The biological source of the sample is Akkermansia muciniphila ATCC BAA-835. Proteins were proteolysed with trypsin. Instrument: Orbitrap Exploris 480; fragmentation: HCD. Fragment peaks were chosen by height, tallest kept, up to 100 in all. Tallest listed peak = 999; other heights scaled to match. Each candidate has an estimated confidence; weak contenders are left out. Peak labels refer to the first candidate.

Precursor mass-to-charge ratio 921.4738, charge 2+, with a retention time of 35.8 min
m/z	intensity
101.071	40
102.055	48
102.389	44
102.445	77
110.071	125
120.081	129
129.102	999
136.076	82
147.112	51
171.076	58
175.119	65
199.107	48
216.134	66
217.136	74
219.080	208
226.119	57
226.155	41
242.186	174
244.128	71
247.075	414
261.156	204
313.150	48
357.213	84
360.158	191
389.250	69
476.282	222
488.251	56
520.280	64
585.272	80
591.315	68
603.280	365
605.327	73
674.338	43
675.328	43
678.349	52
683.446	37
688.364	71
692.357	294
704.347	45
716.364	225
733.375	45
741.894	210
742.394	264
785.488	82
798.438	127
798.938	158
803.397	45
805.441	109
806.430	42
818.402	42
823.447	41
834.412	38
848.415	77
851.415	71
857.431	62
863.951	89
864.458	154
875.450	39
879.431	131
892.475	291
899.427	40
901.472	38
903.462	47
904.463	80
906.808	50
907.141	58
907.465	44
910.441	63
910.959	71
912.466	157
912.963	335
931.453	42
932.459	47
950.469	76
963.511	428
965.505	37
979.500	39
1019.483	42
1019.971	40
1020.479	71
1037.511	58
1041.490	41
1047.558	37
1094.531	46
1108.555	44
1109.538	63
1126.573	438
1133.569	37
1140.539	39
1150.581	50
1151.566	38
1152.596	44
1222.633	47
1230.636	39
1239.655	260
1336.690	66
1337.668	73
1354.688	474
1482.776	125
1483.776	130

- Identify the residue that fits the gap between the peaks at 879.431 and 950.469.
  A difference of 71.038 is observed; it matches alanine (A), residue mass 71.037.

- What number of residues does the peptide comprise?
  The peptide has 16 residues.

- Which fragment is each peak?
  y1 +K 147.112, y2 +N 261.156, y3 +K 389.250, y4 +S 476.282, y5 +E 605.327, y6 +S 692.357, y7 +I 805.441, y8 +S 892.475, y9 +A 963.511, y10 +Y 1126.573, y11 +L 1239.655, y12 +D 1354.688, y13 +K 1482.776, y13 2+ 741.894, y14 2+ +L 798.438, y15 2+ +M 863.951, b2 +DM 247.075, b3 +L 360.158, b4 +K 488.251, b5 +D 603.280, b6 +L 716.364, b7 +Y 879.431, b8 +A 950.469, b10 +SI 1150.581, b15 2+ 848.415, y1-H2O 129.102, y2-NH3 244.128, y6-NH3 675.328, y8-NH3 875.450, y10-H2O 1108.555, y10-NH3 1109.538, y11-NH3 1222.633, y12-NH3 1337.668, y13-NH3 2+ 733.375, b5-H2O 585.272, b8-H2O 932.459, b9-H2O 1019.483, b9-NH3 1020.479, a2 219.080, prec-H2O 2+ 912.466, prec-NH3 2+ 912.963, int. SK 216.134, int. LK 242.186, int. LKD 357.213, int. KDLY 520.280, imm. E 102.055, imm. Y 136.076, y13 2+ iso1 742.394, y14 2+ iso1 798.938, y15 2+ iso1 864.458, y13 iso1 1483.776

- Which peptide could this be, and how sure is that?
    DMLKDLYASISESKNK (near certain)

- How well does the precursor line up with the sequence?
  From the calculated m/z, 921.4693, an error of +4.9 ppm follows.